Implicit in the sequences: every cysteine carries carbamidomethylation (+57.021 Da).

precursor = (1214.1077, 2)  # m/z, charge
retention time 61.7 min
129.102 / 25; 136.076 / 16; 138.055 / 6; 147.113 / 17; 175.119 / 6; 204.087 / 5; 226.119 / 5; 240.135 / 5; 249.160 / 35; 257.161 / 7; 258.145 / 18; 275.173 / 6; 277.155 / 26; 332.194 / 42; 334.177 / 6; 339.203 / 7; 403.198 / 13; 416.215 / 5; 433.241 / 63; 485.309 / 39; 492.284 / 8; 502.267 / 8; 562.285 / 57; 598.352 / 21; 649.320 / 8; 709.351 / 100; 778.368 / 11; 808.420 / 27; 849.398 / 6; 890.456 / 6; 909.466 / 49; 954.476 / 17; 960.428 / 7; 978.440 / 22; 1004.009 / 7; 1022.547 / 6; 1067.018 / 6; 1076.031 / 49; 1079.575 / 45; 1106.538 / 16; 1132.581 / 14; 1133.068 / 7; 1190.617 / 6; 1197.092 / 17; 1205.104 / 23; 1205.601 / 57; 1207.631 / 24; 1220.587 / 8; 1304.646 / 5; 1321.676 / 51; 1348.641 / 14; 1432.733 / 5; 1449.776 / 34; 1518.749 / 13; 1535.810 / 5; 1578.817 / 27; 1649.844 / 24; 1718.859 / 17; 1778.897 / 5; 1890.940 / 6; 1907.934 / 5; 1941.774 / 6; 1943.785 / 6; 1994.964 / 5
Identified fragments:
y1 147.113
y2 275.173
y3 332.194
y4 433.241
y5 562.285
y6 709.351
y7 808.420
y8 909.466
y9 1022.547
y10 1079.575
y11 1207.631
y12 1321.676
y13 1449.776
y14 1578.817
y15 1649.844
y16 1778.897
y17 1907.934
y17 2+ 954.476
y18 2+ 1004.009
y20 2+ 1076.031
y21 2+ 1132.581
b2 277.155
b3 334.177
b6 649.320
b7 778.368
b8 849.398
b9 978.440
b10 1106.538
b11 1220.587
b12 1348.641
b14 1518.749
b16 1718.859
b18 1994.964
y1-H2O 129.102
y2-H2O 257.161
y2-NH3 258.145
y4-NH3 416.215
y11-NH3 1190.617
y12-NH3 1304.646
y13-NH3 1432.733
y20-H2O 2+ 1067.018
b4-H2O 403.198
b5-H2O 502.267
b9-H2O 960.428
a2 249.160
parent-H2O 2+ 1205.104
parent-NH3 2+ 1205.601
immonium Y 136.076
Candidate: YIGSVEEAEKNQGLTVFETGQK (very high, 99%)
Modified residues: none | Theoretical neutral mass: 2426.1965 Da | Protein: Pre-mRNA-processing factor 17 (CDC40, O60508) | Measured neutral mass: 2426.201 Da | Order not shown by the fragments: none

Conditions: Sample from Homo sapiens. Sample details: material: kidney tissue; method: LC-MS/MS, Q Exactive HF. Protease: trypsin. The peptide ions were fragmented by HCD.